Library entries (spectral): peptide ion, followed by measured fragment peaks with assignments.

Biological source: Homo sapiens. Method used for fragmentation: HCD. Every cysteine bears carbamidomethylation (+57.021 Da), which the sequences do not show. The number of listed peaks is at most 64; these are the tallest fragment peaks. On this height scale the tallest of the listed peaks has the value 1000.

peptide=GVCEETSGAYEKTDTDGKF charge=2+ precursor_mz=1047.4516
[126.0546,111]
[129.1021,1000] <a2>
[133.0426,789] <C(cam) immonium>
[138.0549,475]
[144.0653,76]
[157.0969,102] <b2>
[168.0647,201]
[171.0748,73]
[186.0755,99]
[186.1230,535] <internal GK>
[192.3280,52]
[199.0709,111]
[204.0865,429]
[213.2138,51]
[241.0810,50]
[262.0846,116] <internal CE-CO>
[272.0683,70] <internal CE-H2O>
[290.0800,645] <internal CE>
[294.1785,200] <y2>
[301.1479,52] <internal DGK>
[317.1263,562] <b3>
[327.1646,80]
[351.2024,444] <y3>
[355.1596,75]
[366.1366,64]
[418.1760,66] <a4>
[419.1210,577] <internal CEE>
[446.1687,232] <b4>
[479.1893,53]
[502.1608,67]
[547.2162,71] <a5>
[567.2771,220] <y5>
[575.2091,66] <b5>
[682.3052,118] <y6>
[733.3559,54]
[746.3694,107]
[747.3459,50]
[765.3293,74] <y7-H2O>
[783.3459,248] <y7>
[853.3433,63]
[873.3386,62] <b9-H2O>
[875.4037,83]
[891.3635,62] <b9>
[911.4404,243] <y8>
[956.9147,67]
[960.9045,67] <y17-NH3++>
[969.3906,227] <y17++>
[1015.9412,63]
[1038.4474,301] <p-H2O++>
[1040.4875,79] <y9>
[1068.4562,82]
[1203.5542,280] <y10>
[1204.5360,99]
[1253.5610,71]
[1274.5874,122] <y11>
[1331.6016,327] <y12>
[1354.6071,101]
[1366.3196,70]
[1418.6321,418] <y13>
[1419.6571,188]
[1519.6821,314] <y14>
[1527.6118,96] <b14>
[1648.7224,78] <y15>
[1743.6852,117] <b16>
Certainty: near certain, 99%

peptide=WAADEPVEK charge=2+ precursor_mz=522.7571
[129.1031,67] <y1-H2O>
[130.0662,319]
[130.0871,57] <y1-NH3>
[132.0818,237]
[142.0659,22]
[147.1138,118] <y1>
[156.0822,19]
[158.0976,240]
[159.0928,820] <W immonium>
[160.0768,50]
[167.0570,96]
[168.0566,53]
[169.0529,39]
[169.1348,59] <internal PV-CO>
[170.0613,520]
[185.1086,98]
[187.0730,22] <internal AD>
[187.0883,69]
[197.1302,45] <internal PV>
[201.1031,20]
[213.1037,243]
[227.1047,38] <internal EP>
[230.1304,440] <a2>
[239.0954,22]
[240.1355,51]
[241.0987,296]
[245.0786,21] <internal DE>
[258.1250,296] <b2>
[258.1479,109] <y2-H2O>
[276.1576,177] <y2>
[280.1683,19]
[284.1417,128]
[299.0641,156]
[300.0645,227]
[301.0612,327]
[303.0611,57]
[312.1359,83]
[316.1163,36] <internal ADE>
[326.1737,160] <internal EPV>
[329.1636,41] <b3>
[342.1340,55] <internal DEP>
[345.9814,20]
[346.9769,55]
[399.1672,83]
[413.1678,37] <internal ADEP>
[417.0368,57]
[418.0386,77]
[427.1640,140]
[472.2803,833] <y4>
[500.2457,21]
[512.2409,52]
[514.2455,100] <p-NH3++>
[528.2132,43]
[556.2097,103]
[583.3141,234] <y5-H2O>
[601.3236,277] <y5>
[641.2856,48]
[712.3176,49]
[716.3503,291] <y6>
[769.3759,45] <y7-H2O>
[787.3885,1000] <y7>
[840.4156,19] <y8-H2O>
[858.4272,770] <y8>
[896.4090,44]
Certainty: near certain, 99%

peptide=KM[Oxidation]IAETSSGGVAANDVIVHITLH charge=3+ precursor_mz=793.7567
[110.0725,392] <H immonium>
[129.1033,296]
[147.1140,104]
[156.0780,1000] <y1>
[212.1414,110] <b2-CH4SO>
[230.0786,102] <internal ND>
[233.1332,198] <internal M[Oxidation]I-CO>
[251.1523,127] <y2-H2O>
[261.1279,100] <internal M[Oxidation]I>
[269.1630,155] <y2>
[276.1398,120] <b2>
[301.1165,161] <internal AND>
[310.6814,141] <y5++>
[329.1485,103] <internal NDV>
[332.1667,120] <internal M[Oxidation]IA>
[350.2220,156] <internal IVH>
[352.2000,91] <y3-H2O>
[360.2180,114] <y6++>
[370.2119,324] <y3>
[372.1536,227] <internal AAND>
[389.2268,124] <b3>
[416.7585,126] <y7++>
[452.2187,116] <b9-H2O++>
[460.2634,150] <b4>
[465.2857,120] <y4-H2O>
[466.2958,165] <y8++>
[483.2958,245] <y4>
[489.7357,209] <b10++>
[525.2769,156]
[525.7714,91]
[539.2696,225] <b11++>
[546.3448,128]
[564.3615,178]
[565.7847,97] <b12-H2O++>
[574.7897,241] <b12++>
[580.8284,129] <y10++>
[589.3059,230] <b5>
[610.3046,91] <b13++>
[616.3502,188] <y11++>
[620.3564,630] <y5>
[651.8670,231] <y12++>
[677.4392,124]
[690.3552,149] <b6>
[719.4263,606] <y6>
[724.8435,313] <b15++>
[772.4240,279] <p-CH4SO+++>
[774.3791,94] <b16++>
[777.3858,126] <b7>
[788.0850,131] <p-NH3+++>
[832.5106,553] <y7>
[914.4611,172] <b10-CH4SO>
[931.5837,255] <y8>
[933.5210,89]
[960.4737,106]
[978.4647,822] <b10>
[1005.5348,121] <b20++>
[1013.5322,188] <b11-CH4SO>
[1046.6093,241] <y9>
[1047.5924,155]
[1077.5342,421] <b11>
[1148.5747,209] <b12>
[1160.6552,416] <y10>
[1231.6935,329] <y11>
[1302.7302,257] <y12>
Certainty: near certain, 99%